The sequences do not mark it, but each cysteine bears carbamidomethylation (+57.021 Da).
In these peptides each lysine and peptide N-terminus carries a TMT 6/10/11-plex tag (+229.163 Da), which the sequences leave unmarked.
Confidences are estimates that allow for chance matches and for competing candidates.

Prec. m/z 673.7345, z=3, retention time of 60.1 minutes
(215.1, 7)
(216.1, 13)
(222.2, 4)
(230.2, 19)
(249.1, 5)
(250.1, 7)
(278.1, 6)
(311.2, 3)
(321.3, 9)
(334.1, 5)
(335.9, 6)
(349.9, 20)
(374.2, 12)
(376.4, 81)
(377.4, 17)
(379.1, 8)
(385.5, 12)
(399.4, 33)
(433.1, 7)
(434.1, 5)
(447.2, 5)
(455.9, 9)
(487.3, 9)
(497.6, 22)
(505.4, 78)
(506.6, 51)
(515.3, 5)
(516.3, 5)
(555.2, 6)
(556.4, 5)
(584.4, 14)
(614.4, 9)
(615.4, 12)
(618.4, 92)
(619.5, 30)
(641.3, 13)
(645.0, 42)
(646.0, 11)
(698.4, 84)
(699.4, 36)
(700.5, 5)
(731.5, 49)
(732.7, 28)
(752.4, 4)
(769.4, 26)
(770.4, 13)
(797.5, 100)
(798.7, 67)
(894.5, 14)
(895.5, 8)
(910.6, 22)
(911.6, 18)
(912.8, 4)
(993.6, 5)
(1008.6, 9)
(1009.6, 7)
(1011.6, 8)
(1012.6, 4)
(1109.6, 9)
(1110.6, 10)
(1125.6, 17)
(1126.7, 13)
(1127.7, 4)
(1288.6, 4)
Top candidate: GSPLGGVITNYLLEK - secure
Formula: C87[13C]8H157N19[15N]2O26 | Calculated monoisotopic mass: 2018.1818 Da | Mass error: -0.1 ppm | Backbone bonds with an ion: 12 of 14 | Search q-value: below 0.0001 | From protein: Unconventional myosin-Ia (Myo1a, O88329)
Assignments: y(1) 376.4; y(2) 505.4; y(3) 618.4; y(4) 731.5; y(5) 894.5; y(6) 1008.6; y(7) 1109.6; b(2) 374.2; b(4) 584.4; b(5) 641.3; b(5)(2+) 321.3; b(6) 698.4; b(6)(2+) 349.9; b(7) 797.5; b(7)(2+) 399.4; b(8) 910.6; b(8)(2+) 455.9; b(9) 1011.6; b(9)(2+) 506.6; b(10) 1125.6; b(11) 1288.6; b(11)(2+) 645.0; y(2)-H2O 487.3; b(9)-H2O 993.6; y(1) iso1 377.4; y(3) iso1 619.5; b(6) iso1 699.4; y(5) iso1 895.5; y(6) iso1 1009.6; b(9) iso1 1012.6; b(10) iso1 1126.7

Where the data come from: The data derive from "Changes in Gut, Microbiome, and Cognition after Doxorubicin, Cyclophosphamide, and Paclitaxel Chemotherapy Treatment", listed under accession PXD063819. The analysed material came from Mus musculus. The peptides come from proteins digested with trypsin. Data were collected on Orbitrap Eclipse. Fragments were measured at unit resolution, so match them within 0.5 m/z.